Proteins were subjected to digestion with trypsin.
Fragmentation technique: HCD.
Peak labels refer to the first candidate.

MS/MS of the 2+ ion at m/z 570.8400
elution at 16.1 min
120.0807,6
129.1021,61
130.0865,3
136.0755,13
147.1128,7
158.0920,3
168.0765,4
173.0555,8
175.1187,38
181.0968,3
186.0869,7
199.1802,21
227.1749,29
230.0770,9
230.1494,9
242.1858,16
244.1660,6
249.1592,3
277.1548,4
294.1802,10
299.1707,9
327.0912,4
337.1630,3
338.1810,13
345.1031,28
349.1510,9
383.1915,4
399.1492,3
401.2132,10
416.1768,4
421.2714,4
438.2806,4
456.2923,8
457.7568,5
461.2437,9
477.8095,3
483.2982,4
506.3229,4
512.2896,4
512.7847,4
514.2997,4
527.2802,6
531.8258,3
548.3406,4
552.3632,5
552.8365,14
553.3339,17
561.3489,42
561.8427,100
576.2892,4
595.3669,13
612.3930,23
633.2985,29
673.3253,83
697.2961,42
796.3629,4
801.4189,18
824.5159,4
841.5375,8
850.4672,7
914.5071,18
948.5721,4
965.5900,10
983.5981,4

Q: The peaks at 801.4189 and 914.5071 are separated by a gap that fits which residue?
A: The residue matching the gap of 113.0882 is leucine or isoleucine (L/I), residue mass 113.0841.

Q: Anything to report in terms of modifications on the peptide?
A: No, none.

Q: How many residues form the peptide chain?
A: Peptide length = 10 residues.

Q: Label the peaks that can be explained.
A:
| m/z | ion |
|---|---|
| 158.09 | y1-NH3 |
| 175.12 | y1 |
| 199.18 | a2 |
| 227.17 | b2 |
| 337.16 | y6^2 |
| 401.21 | y7^2 |
| 457.76 | y8^2 |
| 461.24 | y4 |
| 514.30 | y9^2 |
| 673.33 | y6 |
| 801.42 | y7 |
| 914.51 | y8 |

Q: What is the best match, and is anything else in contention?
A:
1) LILKPDNTAR | confident

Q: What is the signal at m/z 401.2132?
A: m/z 401.2132, ion y7^2, the last 7 residues (KPDNTAR), charge 2+.

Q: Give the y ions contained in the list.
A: y1, y4, y6, y7, y8 and y9.

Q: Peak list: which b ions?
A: b2.

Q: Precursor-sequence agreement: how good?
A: Theoretical m/z 570.8404; mass error -0.7 ppm.